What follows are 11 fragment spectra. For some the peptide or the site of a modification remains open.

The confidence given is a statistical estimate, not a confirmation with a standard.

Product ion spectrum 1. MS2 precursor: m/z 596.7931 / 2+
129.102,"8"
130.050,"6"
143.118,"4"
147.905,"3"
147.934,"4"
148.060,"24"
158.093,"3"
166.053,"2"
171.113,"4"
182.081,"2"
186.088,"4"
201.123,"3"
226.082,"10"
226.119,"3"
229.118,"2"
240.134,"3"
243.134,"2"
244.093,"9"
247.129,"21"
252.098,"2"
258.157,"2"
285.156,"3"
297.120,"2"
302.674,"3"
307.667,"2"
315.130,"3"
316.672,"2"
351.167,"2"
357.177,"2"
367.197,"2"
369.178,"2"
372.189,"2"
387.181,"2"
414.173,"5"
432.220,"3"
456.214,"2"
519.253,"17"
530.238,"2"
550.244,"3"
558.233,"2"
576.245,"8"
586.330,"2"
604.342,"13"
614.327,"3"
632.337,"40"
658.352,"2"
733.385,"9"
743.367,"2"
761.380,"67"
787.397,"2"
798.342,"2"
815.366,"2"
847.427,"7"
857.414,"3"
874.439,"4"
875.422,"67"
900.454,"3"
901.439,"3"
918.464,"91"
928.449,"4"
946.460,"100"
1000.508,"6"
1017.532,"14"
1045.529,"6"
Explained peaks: 148.060: y1, 247.129: y2, 258.157: b2, 432.220: b4, 519.253: b5, 632.337: b6, 316.672: b6^2, 761.380: b7, 875.422: b8, 946.460: b9, 1045.529: b10, 130.050: y1-H2O, 229.118: y2-H2O, 614.327: b6-H2O, 307.667: b6-H2O^2, 743.367: b7-H2O, 372.189: b7-H2O^2, 857.414: b8-H2O, 928.449: b9-H2O, 604.342: a6, 733.385: a7, 847.427: a8, 918.464: a9, 1017.532: a10, 143.118: int(AV-CO), 158.093: int(NA-CO), 171.113: int(AV), 186.088: int(NA), 201.123: int(SI), 226.082: int(EN-H2O), 243.134: int(IE), 244.093: int(EN), 285.156: int(NAV), 297.120: int(ENA-H2O), 315.130: int(ENA), 357.177: int(IEN)
Peptide matches:
- TRSSSIENAVE - near certain
Mass error: -1.3 ppm
Share of listed intensity explained: 87%
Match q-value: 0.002
Termini: one end was not made by the enzyme

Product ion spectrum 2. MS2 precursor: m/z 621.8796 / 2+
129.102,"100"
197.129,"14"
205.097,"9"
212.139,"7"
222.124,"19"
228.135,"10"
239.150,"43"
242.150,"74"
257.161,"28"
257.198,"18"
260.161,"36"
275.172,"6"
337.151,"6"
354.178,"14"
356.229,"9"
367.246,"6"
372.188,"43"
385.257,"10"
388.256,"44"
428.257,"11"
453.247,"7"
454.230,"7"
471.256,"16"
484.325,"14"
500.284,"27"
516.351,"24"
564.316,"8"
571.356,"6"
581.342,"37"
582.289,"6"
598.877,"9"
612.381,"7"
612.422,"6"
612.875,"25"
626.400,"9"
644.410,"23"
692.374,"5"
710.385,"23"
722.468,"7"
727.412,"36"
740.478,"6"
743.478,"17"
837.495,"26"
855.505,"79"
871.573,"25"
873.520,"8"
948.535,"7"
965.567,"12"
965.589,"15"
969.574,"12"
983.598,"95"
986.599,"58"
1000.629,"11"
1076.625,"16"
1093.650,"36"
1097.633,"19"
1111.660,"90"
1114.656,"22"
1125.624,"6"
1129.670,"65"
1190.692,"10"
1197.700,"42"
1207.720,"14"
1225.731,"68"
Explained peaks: 260.161: y2, 388.256: y3, 516.351: y4, 644.410: y5, 743.478: y6, 871.573: y7, 986.599: y8, 1114.656: y9, 257.161: b2, 372.188: b3, 500.284: b4, 727.412: b6, 855.505: b7, 428.257: b7^2, 983.598: b8, 1111.660: b9, 242.150: y2-H2O, 969.574: y8-NH3, 1097.633: y9-NH3, 239.150: b2-H2O, 354.178: b3-H2O, 581.342: b5-H2O, 710.385: b6-NH3, 837.495: b7-H2O, 965.589: b8-H2O, 1093.650: b9-H2O, 612.875: precursor-H2O^2, 228.135: int(VQ), 257.198: int(KK), 356.229: int(KVQ), 385.257: int(QKK), 471.256: int(QDKV), 484.325: int(KVQK)
Peptide matches:
- KQDKVQKKQL - near certain
Mass error: -0.7 ppm
Share of listed intensity explained: 67%
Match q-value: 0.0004
Termini: one end was not made by the enzyme

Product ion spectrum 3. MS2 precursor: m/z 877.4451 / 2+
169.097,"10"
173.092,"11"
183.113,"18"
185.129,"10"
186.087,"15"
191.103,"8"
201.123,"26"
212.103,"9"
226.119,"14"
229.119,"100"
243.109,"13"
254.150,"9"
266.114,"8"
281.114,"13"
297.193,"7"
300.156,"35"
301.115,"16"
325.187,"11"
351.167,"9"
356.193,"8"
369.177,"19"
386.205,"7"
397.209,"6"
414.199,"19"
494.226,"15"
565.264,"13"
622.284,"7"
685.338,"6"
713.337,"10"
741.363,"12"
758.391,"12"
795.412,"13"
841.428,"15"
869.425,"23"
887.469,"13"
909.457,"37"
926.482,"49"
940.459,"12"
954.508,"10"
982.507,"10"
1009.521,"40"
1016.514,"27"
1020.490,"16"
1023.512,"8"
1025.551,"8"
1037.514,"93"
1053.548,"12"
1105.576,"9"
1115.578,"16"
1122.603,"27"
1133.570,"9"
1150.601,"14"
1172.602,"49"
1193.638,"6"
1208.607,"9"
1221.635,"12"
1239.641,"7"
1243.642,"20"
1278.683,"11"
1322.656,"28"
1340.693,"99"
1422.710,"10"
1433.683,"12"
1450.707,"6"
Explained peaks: 191.103: y2, 887.469: y8, 1016.514: y9, 1115.578: y10, 1172.602: y11, 1243.642: y12, 1340.693: y13, 229.119: b2, 300.156: b3, 414.199: b4, 1208.607: b12, 1322.656: b13, 1450.707: b14, 173.092: y2-H2O, 494.226: b5-NH3, 565.264: b6-NH3, 622.284: b7-NH3, 1433.683: b14-NH3, 201.123: a2, 386.205: a4, 1422.710: a14, 169.097: int(PA), 185.129: int(IA), 186.087: int(AN), 212.103: int(NP), 226.119: int(PAG), 243.109: int(QN), 301.115: int(DAN), 325.187: int(PAGV), 356.193: int(NQI)
Peptide matches:
- LDANPAGVERGQNQIAT - near certain
Mass error: +0.1 ppm
Share of listed intensity explained: 53%
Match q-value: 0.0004
Termini: one end was not made by the enzyme

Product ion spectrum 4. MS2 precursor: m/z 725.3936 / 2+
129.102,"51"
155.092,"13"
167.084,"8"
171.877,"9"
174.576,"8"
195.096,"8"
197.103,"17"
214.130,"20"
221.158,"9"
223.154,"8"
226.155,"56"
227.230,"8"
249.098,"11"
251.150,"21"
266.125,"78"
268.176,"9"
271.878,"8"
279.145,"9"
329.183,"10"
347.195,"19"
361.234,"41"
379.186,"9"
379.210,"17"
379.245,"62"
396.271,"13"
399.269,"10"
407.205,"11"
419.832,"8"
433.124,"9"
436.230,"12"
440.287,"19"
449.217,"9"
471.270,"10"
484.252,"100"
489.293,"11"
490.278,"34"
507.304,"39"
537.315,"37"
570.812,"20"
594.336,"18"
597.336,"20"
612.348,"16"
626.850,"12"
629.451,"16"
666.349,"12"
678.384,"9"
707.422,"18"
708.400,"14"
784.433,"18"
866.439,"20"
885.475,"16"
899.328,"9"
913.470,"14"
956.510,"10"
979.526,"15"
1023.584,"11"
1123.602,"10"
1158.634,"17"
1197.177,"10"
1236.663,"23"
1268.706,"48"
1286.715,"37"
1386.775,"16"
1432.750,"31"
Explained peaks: 537.315: y4, 666.349: y5, 866.439: y7, 979.526: y8, 1236.663: y10, 214.130: b2, 471.270: b4, 784.433: b7, 913.470: b8, 570.812: b10^2, 1268.706: b11, 197.103: b2-NH3, 484.252: b9-NH3^2, 1123.602: b10-NH3, 885.475: a8
Peptide matches:
- GRKEIAEEARKY - near certain
Mass error: -0.6 ppm
Share of listed intensity explained: 29%
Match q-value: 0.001
Termini: one end was not made by the enzyme

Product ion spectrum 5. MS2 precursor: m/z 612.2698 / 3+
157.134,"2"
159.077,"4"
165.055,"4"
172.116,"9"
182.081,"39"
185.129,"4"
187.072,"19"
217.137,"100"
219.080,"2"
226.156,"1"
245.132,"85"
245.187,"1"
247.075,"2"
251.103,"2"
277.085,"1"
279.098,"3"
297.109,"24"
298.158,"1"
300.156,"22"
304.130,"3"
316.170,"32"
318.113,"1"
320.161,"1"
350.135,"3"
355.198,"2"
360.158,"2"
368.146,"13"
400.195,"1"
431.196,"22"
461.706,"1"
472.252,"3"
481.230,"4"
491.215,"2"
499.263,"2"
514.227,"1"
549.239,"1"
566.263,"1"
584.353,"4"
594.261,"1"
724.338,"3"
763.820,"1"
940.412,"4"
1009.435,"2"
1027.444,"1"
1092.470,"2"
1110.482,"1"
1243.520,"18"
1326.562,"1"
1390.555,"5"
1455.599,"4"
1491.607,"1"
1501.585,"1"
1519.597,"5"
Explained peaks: 245.187: y2, 472.252: b4, 724.338: b6, 940.412: b8, 1027.444: b9, 514.227: b9^2, 1243.520: b11, 1390.555: b12, 1519.597: b13, 461.706: b8-H2O^2, 1009.435: b9-H2O, 1110.482: b10-H2O, 1326.562: b12-CH4SO, 1455.599: b13-CH4SO, 1501.585: b13-H2O, 1491.607: a13
Peptide matches:
- RLSDHDSESTDM[Oxidation]EAIL - very likely
Mass error: -9.5 ppm
Share of listed intensity explained: 11%
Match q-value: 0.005
Termini: one end was not made by the enzyme

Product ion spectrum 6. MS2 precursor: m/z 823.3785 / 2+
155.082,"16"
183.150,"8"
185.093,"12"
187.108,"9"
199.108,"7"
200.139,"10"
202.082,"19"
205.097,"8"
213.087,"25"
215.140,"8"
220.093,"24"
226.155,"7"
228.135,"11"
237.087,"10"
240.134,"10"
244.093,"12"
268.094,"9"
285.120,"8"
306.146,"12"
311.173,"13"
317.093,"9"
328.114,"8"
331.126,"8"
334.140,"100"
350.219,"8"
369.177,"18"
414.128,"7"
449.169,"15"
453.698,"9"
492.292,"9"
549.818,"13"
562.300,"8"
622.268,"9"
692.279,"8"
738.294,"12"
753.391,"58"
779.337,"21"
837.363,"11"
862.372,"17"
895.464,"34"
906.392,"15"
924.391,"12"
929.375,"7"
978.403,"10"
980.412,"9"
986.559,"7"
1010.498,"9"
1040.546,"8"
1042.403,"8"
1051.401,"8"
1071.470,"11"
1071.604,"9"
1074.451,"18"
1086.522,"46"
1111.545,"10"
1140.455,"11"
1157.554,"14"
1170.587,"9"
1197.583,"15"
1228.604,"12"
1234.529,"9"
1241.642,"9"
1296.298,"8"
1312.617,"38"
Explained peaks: 237.087: y1, 334.140: y2, 449.169: y3, 1086.522: y9, 1157.554: y10, 1228.604: y11, 202.082: b2, 1197.583: b12, 1312.617: b13, 285.120: b3-H2O, 240.134: int(AAP), 331.126: int(NTD)
Peptide matches:
- SNTDAAPIRAAEDPW[Dioxidation] - very likely
Mass error: +2.7 ppm
Share of listed intensity explained: 32%
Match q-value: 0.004

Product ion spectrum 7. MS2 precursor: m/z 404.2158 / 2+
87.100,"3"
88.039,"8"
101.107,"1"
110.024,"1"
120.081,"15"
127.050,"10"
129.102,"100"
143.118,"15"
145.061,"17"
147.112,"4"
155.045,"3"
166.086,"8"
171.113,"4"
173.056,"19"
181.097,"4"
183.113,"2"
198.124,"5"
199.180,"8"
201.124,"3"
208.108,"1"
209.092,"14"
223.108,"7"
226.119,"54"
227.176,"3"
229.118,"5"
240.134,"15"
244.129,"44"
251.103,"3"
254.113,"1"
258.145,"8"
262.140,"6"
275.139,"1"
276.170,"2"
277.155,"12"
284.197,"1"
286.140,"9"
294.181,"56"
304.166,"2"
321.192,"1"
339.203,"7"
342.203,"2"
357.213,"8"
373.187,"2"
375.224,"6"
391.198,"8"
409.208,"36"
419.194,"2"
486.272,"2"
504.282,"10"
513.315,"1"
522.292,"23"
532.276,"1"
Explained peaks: 166.086: y1, 294.181: y2, 409.208: y3, 522.292: y4, 173.056: b2, 286.140: b3, 276.170: y2-H2O, 277.155: y2-NH3, 391.198: y3-H2O, 504.282: y4-H2O, 155.045: b2-H2O, 88.039: a1, 145.061: a2, 258.145: a3, 284.197: int(GLL), 342.203: int(LLD), 357.213: int(LDK), 101.107: K immonium, 120.081: F immonium
Peptide matches:
- DGLLDKF - very likely
- DGLLDFK - long shot
More than one peptide fits the precursor and some of the fragments.
Mass error: -0.5 ppm
Share of listed intensity explained: 42%
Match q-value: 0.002
Termini: one end was not made by the enzyme

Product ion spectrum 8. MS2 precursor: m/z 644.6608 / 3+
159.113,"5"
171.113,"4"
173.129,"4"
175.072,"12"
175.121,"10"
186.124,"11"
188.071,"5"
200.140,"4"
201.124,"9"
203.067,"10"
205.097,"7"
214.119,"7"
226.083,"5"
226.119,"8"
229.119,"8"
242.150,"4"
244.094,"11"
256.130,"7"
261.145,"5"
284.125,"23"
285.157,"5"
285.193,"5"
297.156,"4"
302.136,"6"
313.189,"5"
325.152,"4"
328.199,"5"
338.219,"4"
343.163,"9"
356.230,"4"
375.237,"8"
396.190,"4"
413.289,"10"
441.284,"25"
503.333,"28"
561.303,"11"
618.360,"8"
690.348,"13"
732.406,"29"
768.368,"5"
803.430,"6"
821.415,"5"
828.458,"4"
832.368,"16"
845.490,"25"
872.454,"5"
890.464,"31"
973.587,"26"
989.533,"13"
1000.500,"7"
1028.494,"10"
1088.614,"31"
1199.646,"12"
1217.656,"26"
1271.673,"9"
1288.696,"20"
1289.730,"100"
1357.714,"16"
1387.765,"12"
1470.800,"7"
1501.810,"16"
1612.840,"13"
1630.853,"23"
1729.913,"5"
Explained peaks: 175.121: y1, 375.237: y3, 503.333: y4, 618.360: y5, 732.406: y6, 845.490: y7, 973.587: y8, 1088.614: y9, 1217.656: y10, 1288.696: y11, 1387.765: y12, 1501.810: y13, 1630.853: y14, 1729.913: y15, 203.067: b2, 302.136: b3, 828.458: y7-NH3, 1199.646: y10-H2O, 1271.673: y11-NH3, 1612.840: y14-H2O, 284.125: b3-H2O, 175.072: a2, 171.113: int(VA), 173.129: int(SL-CO), 186.124: int(NV-CO), 201.124: int(SL), 214.119: int(NV), 226.083: int(EN-H2O), 229.119: int(VE), 244.094: int(EN), 285.157: int(NVA), 325.152: int(VEN-H2O), 343.163: int(VEN), 356.230: int(KIN)
Peptide matches:
- DSVENVAEDKINDKSLR - near certain
Mass error: +0.5 ppm
Share of listed intensity explained: 56%
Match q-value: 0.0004
Termini: one end was not made by the enzyme

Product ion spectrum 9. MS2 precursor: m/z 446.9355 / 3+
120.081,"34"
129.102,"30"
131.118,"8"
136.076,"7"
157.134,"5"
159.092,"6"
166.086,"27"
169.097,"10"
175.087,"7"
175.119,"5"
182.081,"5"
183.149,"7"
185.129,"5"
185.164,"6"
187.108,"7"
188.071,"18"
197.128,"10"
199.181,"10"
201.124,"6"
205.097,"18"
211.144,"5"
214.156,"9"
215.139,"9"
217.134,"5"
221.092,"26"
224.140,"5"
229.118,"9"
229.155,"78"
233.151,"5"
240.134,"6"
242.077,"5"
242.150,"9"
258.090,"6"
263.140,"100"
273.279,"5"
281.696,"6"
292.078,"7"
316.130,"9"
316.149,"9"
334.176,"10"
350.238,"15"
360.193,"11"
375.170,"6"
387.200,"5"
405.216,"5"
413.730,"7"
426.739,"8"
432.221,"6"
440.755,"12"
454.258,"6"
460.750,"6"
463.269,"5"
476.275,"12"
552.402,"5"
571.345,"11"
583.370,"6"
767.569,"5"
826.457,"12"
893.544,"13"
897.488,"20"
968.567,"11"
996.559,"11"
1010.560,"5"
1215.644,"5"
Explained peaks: 229.155: y2, 583.370: b5, 826.457: b7, 413.730: b7^2, 463.269: b8^2, 996.559: b9, 211.144: y2-H2O, 405.216: b7-NH3^2, 454.258: b8-H2O^2, 968.567: a9
Peptide matches:
- RLKNANEVAIPL selected as M+1 - likely

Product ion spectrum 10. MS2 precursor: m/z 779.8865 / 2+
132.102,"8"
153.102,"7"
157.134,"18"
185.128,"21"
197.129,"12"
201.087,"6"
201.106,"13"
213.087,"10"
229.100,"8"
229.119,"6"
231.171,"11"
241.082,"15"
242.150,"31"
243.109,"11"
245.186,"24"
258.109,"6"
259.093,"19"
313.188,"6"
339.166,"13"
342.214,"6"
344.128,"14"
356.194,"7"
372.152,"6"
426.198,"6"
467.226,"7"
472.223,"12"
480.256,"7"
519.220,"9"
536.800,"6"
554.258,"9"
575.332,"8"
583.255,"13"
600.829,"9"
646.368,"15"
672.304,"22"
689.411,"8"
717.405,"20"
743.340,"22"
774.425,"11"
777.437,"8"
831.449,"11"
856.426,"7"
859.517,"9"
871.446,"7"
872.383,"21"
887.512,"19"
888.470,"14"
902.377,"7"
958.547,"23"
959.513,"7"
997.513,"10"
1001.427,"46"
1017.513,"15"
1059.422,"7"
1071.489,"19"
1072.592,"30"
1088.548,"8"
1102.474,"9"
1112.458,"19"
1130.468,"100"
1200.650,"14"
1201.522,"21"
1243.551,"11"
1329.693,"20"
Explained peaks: 132.102: y1, 245.186: y2, 229.100: b2, 344.128: b3, 472.223: b4, 672.304: b6, 743.340: b7, 872.383: b8, 1001.427: b9, 1130.468: b10, 1243.551: b11, 583.255: b5-H2O, 1112.458: b10-H2O, 201.106: a2, 1102.474: a10
Peptide matches:
- PMDKEAAEEEIALL - near certain
Mass error: -0.8 ppm
Share of listed intensity explained: 37%
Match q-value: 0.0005

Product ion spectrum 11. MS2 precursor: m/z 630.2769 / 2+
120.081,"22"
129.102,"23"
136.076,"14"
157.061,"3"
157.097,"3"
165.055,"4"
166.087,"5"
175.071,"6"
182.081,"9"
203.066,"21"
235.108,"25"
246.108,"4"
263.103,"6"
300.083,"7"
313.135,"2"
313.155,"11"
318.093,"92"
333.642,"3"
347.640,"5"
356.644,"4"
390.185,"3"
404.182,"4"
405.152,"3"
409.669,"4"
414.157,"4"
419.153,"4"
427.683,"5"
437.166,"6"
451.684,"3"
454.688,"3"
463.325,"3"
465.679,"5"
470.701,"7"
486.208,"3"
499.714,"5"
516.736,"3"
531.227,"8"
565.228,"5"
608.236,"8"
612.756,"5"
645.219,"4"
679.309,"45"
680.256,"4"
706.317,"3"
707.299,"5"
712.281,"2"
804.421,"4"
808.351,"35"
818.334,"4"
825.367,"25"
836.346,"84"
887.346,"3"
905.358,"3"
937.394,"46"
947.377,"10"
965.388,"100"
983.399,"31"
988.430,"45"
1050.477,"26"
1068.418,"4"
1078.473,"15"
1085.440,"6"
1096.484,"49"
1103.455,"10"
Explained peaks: no ion series assigned
Peptide matches: unidentified

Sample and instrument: Organism: Caenorhabditis elegans. The protease here was chymotrypsin.